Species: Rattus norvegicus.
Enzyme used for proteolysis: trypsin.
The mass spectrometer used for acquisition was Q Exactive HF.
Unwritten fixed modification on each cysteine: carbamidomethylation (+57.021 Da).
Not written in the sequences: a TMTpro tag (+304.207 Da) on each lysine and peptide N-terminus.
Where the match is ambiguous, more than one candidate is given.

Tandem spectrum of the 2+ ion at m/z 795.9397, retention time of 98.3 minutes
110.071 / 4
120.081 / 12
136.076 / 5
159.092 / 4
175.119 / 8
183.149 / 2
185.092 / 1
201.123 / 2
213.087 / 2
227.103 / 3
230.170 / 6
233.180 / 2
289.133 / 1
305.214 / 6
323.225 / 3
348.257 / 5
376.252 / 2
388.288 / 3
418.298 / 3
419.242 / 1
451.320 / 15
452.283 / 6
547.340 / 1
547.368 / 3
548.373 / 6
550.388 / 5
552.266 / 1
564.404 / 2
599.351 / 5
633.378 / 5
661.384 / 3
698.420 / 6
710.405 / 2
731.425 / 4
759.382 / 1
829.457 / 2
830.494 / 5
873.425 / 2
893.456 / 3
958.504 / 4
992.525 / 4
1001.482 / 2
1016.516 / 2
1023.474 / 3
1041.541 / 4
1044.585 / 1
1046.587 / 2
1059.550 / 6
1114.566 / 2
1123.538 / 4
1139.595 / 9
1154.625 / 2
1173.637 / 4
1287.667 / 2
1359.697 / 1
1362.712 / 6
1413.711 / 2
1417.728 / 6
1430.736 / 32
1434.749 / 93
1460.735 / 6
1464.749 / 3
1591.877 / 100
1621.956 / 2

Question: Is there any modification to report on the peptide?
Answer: Nope.

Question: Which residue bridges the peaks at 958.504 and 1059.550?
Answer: They sit 101.046 apart, and that matches threonine (T) (residue mass 101.048).

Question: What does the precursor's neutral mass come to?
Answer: It is 1589.865 Da, since (m/z − 1.00728) × 2 gives that value.

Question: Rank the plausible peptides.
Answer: FFVMETIIMR
Confidence in the match: 99%

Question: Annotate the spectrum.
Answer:
mz,ion
120.081,imm(F)
175.119,y1
289.133,y2-NH3
305.214,tag ion
419.242,y3
452.283,b1
599.351,b2
633.378,y5
698.420,b3
829.457,b4
893.456,y7
958.504,b5
992.525,y8
1041.541,b6-H2O
1059.550,b6
1139.595,y9
1154.625,b7-H2O

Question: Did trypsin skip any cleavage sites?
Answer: No.

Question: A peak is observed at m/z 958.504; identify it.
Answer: m/z 958.504 corresponds to b5, i.e. the first 5 residues (FFVME), charge 1+.

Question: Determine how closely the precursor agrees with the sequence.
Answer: +0.9 ppm, based on a calculated m/z of 795.9390.